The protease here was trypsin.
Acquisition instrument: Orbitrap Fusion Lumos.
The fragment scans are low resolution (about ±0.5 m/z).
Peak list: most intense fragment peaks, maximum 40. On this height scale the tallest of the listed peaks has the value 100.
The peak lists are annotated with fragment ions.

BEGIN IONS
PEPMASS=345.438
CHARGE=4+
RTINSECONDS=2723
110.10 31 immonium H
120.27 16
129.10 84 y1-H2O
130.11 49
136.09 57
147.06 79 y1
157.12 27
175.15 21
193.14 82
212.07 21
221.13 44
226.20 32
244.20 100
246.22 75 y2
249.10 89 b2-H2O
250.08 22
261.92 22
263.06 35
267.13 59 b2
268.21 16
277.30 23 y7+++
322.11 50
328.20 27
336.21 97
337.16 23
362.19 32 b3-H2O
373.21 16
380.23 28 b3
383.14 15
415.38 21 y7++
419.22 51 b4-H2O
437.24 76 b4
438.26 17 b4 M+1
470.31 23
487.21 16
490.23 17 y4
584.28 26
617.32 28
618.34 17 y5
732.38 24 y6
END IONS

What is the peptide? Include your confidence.
  EHLGLPNKEDVK	0.99

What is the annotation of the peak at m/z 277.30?
m/z 277.30, ion y7+++, the last 7 residues (PNKEDVK), charge 3+.